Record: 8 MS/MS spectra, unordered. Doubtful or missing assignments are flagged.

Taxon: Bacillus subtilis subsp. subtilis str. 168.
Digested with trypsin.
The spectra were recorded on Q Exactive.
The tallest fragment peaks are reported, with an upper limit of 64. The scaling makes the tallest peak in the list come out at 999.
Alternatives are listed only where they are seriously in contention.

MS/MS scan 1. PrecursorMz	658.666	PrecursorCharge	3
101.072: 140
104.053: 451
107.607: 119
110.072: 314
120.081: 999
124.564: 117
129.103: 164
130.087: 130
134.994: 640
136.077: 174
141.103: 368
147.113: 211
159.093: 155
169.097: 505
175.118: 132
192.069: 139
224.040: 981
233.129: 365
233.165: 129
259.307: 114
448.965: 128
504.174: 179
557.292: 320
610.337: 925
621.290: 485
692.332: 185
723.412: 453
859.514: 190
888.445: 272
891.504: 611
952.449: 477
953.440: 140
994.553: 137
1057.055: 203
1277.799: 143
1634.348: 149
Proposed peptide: RLAGPDIPAMPYAPTM[+15.9949]EK
P(correct): 0.90
Chemical formula: C87H140N22O26S2; Stretches of unproven order: R1-D6, P8-A9, P11-Y12, P14-E17
Peak annotations:
104.053,M immonium
129.103,y1-H2O+
130.087,y1-NH3+
136.077,Y immonium
147.113,y1+
557.292,y5-CH4SO+
610.337,b6+
621.290,y5+
692.332,y6+
723.412,b7+
888.445,y8-CH4SO+
891.504,b9+
952.449,y8+

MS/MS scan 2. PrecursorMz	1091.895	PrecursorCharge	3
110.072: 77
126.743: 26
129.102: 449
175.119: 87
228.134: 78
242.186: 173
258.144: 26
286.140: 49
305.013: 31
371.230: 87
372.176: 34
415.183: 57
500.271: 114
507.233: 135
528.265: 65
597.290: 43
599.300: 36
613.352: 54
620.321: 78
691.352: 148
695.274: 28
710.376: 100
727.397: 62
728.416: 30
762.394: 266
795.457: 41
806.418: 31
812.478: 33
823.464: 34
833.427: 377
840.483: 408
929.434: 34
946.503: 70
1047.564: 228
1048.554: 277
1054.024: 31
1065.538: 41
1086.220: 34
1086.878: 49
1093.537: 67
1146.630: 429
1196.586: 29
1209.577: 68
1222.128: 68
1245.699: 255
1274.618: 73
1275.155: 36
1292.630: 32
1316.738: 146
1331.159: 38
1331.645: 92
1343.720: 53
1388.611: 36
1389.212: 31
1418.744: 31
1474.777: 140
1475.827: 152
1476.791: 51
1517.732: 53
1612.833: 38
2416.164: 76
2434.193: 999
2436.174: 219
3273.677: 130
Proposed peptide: LKEELNIPVMHDDQHGTAVVTLAAAISAC[+71.0371]R
P(correct): 0.90
Peak annotations:
110.072,H immonium
175.119,y1+
228.134,LN internal
242.186,b2+
258.144,KE internal
371.230,b3+
372.176,EEL internal
500.271,b4+
507.233,y4+
613.352,b5+
620.321,y5+
691.352,y6+
710.376,b12++
727.397,b6+
762.394,y7+
823.464,b7-NH3+
833.427,y8+
840.483,b7+
946.503,y9+
1047.564,y10+
1054.024,y20++
1086.220,parent-NH3+++
1146.630,y11+
1245.699,y12+
1316.738,y13+
1331.159,y25++
1418.744,b27-H2O++
1517.732,b13-NH3+
2416.164,y23-H2O+
2434.193,y23+
3273.677,parent+

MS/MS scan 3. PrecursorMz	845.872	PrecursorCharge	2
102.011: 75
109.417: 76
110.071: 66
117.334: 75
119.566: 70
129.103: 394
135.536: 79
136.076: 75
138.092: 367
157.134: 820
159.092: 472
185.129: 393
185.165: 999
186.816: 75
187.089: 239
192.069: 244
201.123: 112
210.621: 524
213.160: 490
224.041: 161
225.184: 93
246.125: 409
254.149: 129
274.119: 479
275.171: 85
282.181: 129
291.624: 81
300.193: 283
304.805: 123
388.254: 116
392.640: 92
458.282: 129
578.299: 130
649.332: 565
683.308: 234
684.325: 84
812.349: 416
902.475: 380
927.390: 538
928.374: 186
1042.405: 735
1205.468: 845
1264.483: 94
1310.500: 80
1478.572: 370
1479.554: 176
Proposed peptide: KDKEYGFDTDGMER
P(correct): 0.60
Next best: VISWYDNESGYSNR selected as M+1 (confidence 0.15)
Peak annotations, taking the likeliest candidate:
136.076,Y immonium

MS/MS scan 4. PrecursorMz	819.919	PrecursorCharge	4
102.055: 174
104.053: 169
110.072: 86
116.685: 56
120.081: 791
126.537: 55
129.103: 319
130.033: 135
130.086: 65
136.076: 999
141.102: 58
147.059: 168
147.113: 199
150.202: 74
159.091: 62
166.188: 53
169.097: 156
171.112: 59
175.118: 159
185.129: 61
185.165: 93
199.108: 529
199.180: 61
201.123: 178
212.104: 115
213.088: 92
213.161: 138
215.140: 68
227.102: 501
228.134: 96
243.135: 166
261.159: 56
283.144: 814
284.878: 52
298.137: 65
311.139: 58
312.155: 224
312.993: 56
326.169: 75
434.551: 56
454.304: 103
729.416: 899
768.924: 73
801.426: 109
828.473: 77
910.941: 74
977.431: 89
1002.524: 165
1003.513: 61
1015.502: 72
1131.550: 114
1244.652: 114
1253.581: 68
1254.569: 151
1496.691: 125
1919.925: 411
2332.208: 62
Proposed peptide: KLIEDSIKC[+71.0371]EEAGAMMLVLEC[+71.0371]VPAELTAK
P(correct): 0.90
Peak annotations:
102.055,E immonium
104.053,M immonium
129.103,y1-H2O+
130.086,y1-NH3+
147.113,y1+
201.123,y2-NH3+
298.137,PAE internal
729.416,y7+
828.473,y8+
910.941,b16++
1002.524,y9+
1015.502,y19-NH3++
1131.550,y10+
1244.652,y11+

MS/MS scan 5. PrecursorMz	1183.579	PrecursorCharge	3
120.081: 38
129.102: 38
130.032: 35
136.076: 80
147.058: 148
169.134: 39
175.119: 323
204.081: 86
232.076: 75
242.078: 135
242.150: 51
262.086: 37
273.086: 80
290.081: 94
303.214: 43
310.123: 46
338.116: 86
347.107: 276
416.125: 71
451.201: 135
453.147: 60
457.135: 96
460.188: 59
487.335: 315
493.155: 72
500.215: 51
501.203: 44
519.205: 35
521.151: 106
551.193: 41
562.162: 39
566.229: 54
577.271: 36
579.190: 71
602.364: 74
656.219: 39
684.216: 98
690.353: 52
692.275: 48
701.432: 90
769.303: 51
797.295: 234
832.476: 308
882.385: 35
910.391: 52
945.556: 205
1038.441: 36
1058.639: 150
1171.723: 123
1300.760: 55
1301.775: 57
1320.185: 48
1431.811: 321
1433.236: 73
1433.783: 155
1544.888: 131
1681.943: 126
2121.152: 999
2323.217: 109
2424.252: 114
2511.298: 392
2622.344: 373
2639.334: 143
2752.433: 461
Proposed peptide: GC[+71.0371]DC[+71.0371]YIIQSTSDPVNEHIMELLIMVDALKR
P(correct): 0.90
Peak annotations:
136.076,Y immonium
175.119,y1+
204.081,a2+
232.076,b2+
242.150,IQ internal
262.086,C[+71.0371]D-CO internal
290.081,C[+71.0371]D internal
303.214,y2+
310.123,C[+71.0371]Y-CO internal
338.116,C[+71.0371]Y internal
347.107,b3+
451.201,C[+71.0371]YI internal
453.147,DC[+71.0371]Y internal
487.335,y4+
493.155,a4+
521.151,b4+
566.229,DC[+71.0371]YI internal
577.271,PVNEH internal
602.364,y5+
656.219,a5+
684.216,b5+
690.353,PVNEHI internal
701.432,y6+
769.303,a6+
797.295,b6+
832.476,y7+
882.385,a7+
910.391,b7+
945.556,y8+
1038.441,b8+
1058.639,y9+
1171.723,y10+
1300.760,y11+
1320.185,y23++
1431.811,y12+
1544.888,y13+
1681.943,y14+
2121.152,y18+
2323.217,y20+
2424.252,y21+
2511.298,y22+
2622.344,y23-NH3+
2639.334,y23+
2752.433,y24+

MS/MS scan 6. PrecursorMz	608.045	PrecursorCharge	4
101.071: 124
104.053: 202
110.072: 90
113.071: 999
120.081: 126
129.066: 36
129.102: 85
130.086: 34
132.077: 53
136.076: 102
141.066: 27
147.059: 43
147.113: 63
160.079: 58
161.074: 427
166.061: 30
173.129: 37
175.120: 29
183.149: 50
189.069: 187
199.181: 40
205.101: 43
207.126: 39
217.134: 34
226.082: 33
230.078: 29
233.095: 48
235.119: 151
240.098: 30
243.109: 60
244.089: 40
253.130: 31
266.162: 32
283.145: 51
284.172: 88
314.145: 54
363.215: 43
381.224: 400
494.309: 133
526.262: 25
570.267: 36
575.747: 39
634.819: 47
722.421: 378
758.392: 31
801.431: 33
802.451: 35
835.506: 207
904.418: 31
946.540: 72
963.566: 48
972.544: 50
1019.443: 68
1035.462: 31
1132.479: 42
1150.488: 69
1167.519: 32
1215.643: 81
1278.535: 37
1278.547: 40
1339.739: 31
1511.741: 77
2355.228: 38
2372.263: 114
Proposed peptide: GMMTTVHSYTNDQQILDLPHK
P(correct): 0.90
Chemical formula: C104H165N29O34S2; Stretches of unproven order: G1-M2, M3-Q13, L16-D17
Peak annotations:
101.071,Q immonium
104.053,M immonium
110.072,H immonium
129.102,y1-H2O+
130.086,y1-NH3+
136.076,Y immonium
147.113,y1+
161.074,a2+
189.069,b2+
205.101,MT-CO internal
207.126,PH-CO internal
230.078,ND internal
233.095,MT internal
235.119,PH internal
266.162,y2-H2O+
284.172,y2+
363.215,y3-H2O+
381.224,y3+
494.309,y4+
722.421,y6+
835.506,y7+
946.540,y8-NH3+
963.566,y8+

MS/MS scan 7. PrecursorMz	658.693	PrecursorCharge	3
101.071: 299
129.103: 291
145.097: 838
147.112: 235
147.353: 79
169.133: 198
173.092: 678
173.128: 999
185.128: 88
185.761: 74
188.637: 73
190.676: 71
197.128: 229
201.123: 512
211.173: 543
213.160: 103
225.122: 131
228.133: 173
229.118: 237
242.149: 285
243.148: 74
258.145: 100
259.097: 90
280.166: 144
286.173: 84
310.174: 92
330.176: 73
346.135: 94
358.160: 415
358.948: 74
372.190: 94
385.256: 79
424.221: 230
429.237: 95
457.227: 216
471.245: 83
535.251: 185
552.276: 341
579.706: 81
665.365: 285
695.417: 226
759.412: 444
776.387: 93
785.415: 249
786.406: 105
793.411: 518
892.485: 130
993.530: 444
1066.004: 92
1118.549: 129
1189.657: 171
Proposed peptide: TALQNKEPVTVQIQNYK
P(correct): 0.99
Chemical formula: C87H144N24O28; Stretches of unproven order: T1-A2, Q4-E7, P8-V9
Peak annotations:
101.071,Q immonium
129.103,y1-H2O+
145.097,a2+
147.112,y1+
173.092,b2+
286.173,b3+
310.174,y2+
424.221,y3+
535.251,y4-NH3+
552.276,y4+
665.365,y5+
776.387,y6-NH3+
785.415,b7+
793.411,y6+
892.485,y7+
993.530,y8+
1189.657,y10+

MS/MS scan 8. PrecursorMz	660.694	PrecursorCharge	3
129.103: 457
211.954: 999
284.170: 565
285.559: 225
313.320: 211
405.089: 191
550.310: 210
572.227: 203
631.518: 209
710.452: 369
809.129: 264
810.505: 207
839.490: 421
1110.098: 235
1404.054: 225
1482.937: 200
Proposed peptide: TQRPSVC[+71.0371]NAIESLLIHK
P(correct): 0.60
Peak annotations:
129.103,y1-H2O+
284.170,y2+
710.452,y6+
839.490,y7+